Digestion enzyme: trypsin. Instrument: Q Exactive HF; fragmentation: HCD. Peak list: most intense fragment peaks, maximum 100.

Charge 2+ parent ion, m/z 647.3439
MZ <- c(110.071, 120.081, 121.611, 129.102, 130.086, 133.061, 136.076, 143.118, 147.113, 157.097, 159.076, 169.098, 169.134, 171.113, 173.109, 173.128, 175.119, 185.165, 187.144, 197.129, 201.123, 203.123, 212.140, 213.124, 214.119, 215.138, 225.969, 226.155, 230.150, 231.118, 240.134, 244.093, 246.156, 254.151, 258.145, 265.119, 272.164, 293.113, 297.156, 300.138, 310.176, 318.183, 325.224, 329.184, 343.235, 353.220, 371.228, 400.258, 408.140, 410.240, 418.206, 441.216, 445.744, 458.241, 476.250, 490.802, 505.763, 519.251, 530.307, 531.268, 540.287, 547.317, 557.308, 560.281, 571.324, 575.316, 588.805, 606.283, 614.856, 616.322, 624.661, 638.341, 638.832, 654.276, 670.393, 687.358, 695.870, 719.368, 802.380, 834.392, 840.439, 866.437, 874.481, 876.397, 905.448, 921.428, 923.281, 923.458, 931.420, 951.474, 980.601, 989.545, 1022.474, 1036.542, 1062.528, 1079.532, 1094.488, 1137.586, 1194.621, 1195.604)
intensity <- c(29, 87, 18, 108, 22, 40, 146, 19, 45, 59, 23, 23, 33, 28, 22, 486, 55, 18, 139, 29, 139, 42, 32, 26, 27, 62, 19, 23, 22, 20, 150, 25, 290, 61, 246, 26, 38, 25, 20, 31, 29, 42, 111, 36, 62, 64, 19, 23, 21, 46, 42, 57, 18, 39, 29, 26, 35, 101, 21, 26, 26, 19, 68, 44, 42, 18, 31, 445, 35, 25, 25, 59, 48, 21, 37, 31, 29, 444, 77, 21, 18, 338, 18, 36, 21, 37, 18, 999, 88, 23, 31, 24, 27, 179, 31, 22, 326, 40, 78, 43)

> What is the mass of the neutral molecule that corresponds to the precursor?
With 1.00728 as the proton mass, (m/z − 1.00728) × 2 = 1292.673 Da.

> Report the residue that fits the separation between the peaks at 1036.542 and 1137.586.
Gap 101.044: threonine (T), residue mass 101.048.

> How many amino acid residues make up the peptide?
A total of 13 residues.

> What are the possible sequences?
VGTLGFLSTGDAR
Assignment confidence: 0.99

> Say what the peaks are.
923.458 is y9 | 173.128 is internal LS-CO | 606.283 is y6 | 719.368 is y7 | 866.437 is y8 | 246.156 is y2 | 258.145 is b3 | 1036.542 is y10 | 240.134 is b3-H2O | 201.123 is internal LS | 187.144 is internal TL-CO | 129.102 is a2 | 519.251 is y5 | 120.081 is Imm-F | 1194.621 is y12 | 557.308 is b6-H2O | 353.220 is b4-H2O | 215.138 is internal TL | 343.235 is a4 | 638.341 is prec-H2O 2+ | 157.097 is b2 | 175.119 is y1 | 638.832 is prec-NH3 2+ | 410.240 is b5-H2O | 418.206 is y4 | 318.183 is internal LGF | 1137.586 is y11 | 670.393 is b7-H2O | 329.184 is internal GTLG | 588.805 is y12-H2O 2+ | 197.129 is internal TL-H2O | 171.113 is internal LG | 244.093 is internal GDA | 159.076 is internal GT | 230.150 is a3 | 905.448 is y9-H2O | 371.228 is b4 | 143.118 is internal LG-CO | 575.316 is b6